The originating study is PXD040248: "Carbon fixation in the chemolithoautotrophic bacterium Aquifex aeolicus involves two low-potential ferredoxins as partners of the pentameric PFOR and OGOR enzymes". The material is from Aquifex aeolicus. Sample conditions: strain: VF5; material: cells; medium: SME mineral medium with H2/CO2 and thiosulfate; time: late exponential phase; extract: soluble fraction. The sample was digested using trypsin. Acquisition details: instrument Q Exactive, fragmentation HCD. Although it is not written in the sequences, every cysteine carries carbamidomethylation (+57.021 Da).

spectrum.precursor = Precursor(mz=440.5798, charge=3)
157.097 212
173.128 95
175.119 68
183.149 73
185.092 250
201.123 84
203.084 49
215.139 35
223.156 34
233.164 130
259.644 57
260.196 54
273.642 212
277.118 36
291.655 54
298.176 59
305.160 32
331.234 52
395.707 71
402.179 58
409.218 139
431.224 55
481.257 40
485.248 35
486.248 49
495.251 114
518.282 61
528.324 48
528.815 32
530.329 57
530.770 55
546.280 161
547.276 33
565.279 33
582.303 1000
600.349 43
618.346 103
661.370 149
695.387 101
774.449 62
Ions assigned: y_2 +LK 260.196, y_3 +A 331.234, y_5 +AQ 530.329, y_6 +M 661.370, y_7 +I 774.449, b_4 409.218, b_5 +H 546.280, b_5^2+ 273.642, b_7^2+ +IM 395.707, b_8^2+ +A 431.224, b_9^2+ +Q 495.251, b_10^2+ +A 530.770, b_9-H2O^2+ 486.248, a_5 518.282, internal-MAQA 402.179
Sequence: HSLAHIMAQALK (firm, 99%)
Theoretical neutral mass: 1318.7180 Da | Error: -0.3 ppm | Cleavages seen: 7 of 11 | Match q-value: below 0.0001 | From protein: Threonine--tRNA ligase (thrS, O67583) | Protein positions: 71-82 | Protein's organism: Aquifex aeolicus
Looks chimeric with: SPIPYFR [z=2] - y_1 175.119, b_2 185.092, b_3 298.176, y_3 485.248, y_4 582.303, y_5 695.387